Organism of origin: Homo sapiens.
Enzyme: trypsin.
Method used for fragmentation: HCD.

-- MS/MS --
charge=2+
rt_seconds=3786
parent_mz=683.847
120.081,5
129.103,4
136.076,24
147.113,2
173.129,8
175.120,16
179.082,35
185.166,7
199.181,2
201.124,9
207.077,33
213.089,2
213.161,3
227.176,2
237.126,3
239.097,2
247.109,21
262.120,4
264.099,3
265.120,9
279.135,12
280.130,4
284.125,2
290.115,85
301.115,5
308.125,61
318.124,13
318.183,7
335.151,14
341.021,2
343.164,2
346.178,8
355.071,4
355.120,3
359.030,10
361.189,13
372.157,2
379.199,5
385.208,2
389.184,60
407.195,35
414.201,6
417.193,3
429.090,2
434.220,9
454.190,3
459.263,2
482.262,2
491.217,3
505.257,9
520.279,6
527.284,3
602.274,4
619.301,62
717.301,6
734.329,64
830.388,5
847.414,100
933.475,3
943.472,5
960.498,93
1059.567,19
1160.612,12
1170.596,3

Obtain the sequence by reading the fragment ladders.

The neutral mass is 1365.679 Da for the 2+ precursor at m/z 683.847.

y series read C-terminus first; origin at water plus a proton (19.018):
y1 175.120: +156.102 = R
y2 335.151: +160.031 = C(+57.02)
y3 434.220: +99.069 = V
y4 505.257: +71.037 = A
y5 619.301: +114.044 = N
y6 734.329: +115.028 = D
y7 847.414: +113.085 = L/I
y8 960.498: +113.084 = L/I
y9 1059.567: +99.069 = V
y10 1160.612: +101.045 = T
MH+ - last y ion: 206.07 = Y with the terminal +43.01

b ladder from the N-terminus, baseline proton = 1.007:
b1 207.077: +206.070 = Y with the terminal +43.01
b2 308.125: +101.048 = T
b3 407.195: +99.070 = V
b4 520.279: +113.084 = L/I
b ion 933.475: +413.196 = an unread stretch
Subtract the last b ion from the whole peptide (MH+, less water): 415.20 = an unread stretch

Peptide matched to the spectrum: [Carbamyl]-YTVILDNAVC[Carbamidomethyl]R, computed mass 1365.671 Da. The masses do not tell L from I, so that choice is not read from the ladders.

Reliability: secure
Marked peaks: 136.08 imm(Y), 173.13 internal TV-CO, 175.12 y(1), 179.08 a(1), 185.17 internal VI-CO, 199.18 internal IL-CO, 201.12 internal TV, 207.08 b(1), 213.16 internal VI, 227.18 internal IL, 280.13 a(2), 290.12 b(2)-H2O, 301.12 internal DNA, 308.13 b(2), 318.12 y(2)-NH3, 335.15 y(2), 343.16 internal LDN, 379.20 a(3), 389.18 b(3)-H2O, 407.20 b(3), 414.20 internal LDNA, 417.19 y(3)-NH3, 434.22 y(3), 505.26 y(4), 520.28 b(4), 602.27 y(5)-NH3, 619.30 y(5), 717.30 y(6)-NH3, 734.33 y(6), 830.39 y(7)-NH3, 847.41 y(7), 933.48 b(8), 943.47 y(8)-NH3, 960.50 y(8), 1059.57 y(9), 1160.61 y(10)